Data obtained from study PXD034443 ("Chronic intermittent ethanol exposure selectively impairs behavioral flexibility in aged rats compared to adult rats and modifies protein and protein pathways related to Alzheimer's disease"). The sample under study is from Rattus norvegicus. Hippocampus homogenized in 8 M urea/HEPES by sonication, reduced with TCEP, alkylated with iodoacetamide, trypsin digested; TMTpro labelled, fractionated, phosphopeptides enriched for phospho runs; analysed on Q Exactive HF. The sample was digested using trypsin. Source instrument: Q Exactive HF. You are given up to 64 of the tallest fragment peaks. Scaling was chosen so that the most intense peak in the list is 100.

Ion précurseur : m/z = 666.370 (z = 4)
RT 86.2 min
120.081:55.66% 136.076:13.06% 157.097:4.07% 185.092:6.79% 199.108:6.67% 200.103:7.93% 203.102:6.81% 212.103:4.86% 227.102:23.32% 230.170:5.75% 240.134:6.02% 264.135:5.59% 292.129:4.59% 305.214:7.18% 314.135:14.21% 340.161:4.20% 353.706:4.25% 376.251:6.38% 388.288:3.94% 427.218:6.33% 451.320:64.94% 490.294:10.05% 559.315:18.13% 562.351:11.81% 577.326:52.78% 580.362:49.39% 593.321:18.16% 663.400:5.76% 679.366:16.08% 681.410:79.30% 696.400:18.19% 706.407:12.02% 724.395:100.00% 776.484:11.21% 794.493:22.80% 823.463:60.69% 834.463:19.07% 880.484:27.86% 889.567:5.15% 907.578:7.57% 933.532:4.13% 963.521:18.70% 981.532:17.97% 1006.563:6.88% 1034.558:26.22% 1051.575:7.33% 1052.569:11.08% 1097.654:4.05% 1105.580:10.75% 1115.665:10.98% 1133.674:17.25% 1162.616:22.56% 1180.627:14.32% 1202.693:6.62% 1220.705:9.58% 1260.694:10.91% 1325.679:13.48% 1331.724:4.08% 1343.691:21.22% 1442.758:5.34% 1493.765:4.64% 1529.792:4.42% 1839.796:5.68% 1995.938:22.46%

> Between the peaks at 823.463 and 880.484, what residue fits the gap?
Gap of 57.021 observed, consistent with residue mass 57.021 for glycine (G).

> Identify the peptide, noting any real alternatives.
(+304.21)-ANSFVGTAQYVSPELLTEK(+304.21) (confidence 99%)

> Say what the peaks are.
y1+ at 451.320; y2+ at 580.362; y3+ at 681.410; y4+ at 794.493; y5+ at 907.578; y7+ at 1133.674; y8+ at 1220.705; b1+ at 376.251; b2+ at 490.294; b3+ at 577.326; b4+ at 724.395; b5+ at 823.463; b6+ at 880.484; b7+ at 981.532; b8+ at 1052.569; b9+ at 1180.627; b10+ at 1343.691; b11+ at 1442.758; b12+ at 1529.792; y2-H2O+ at 562.351; y3-H2O+ at 663.400; y4-H2O+ at 776.484; y5-H2O+ at 889.567; y7-H2O+ at 1115.665; y8-H2O+ at 1202.693; b3-H2O+ at 559.315; b7-H2O+ at 963.521; b8-H2O+ at 1034.558; b9-H2O+ at 1162.616; b10-H2O+ at 1325.679; a4+ at 696.400; p++ at 1331.724; internal VG at 157.097; internal SP at 185.092; internal PE-CO at 199.108; internal AQ at 200.103; internal PE at 227.102; internal QY-CO at 264.135; internal QY at 292.129; internal SPE at 314.135; internal SPEL at 427.218; F immonium at 120.081; Y immonium at 136.076; cleaved tag at 305.214

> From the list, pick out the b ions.
b1, b2, b3, b4, b5, b6, b7, b8, b9, b10, b11 and b12.

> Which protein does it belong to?
3-phosphoinositide-dependent protein kinase 1 (Pdpk1, O55173), residues 242 to 260.

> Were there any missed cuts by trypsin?
No.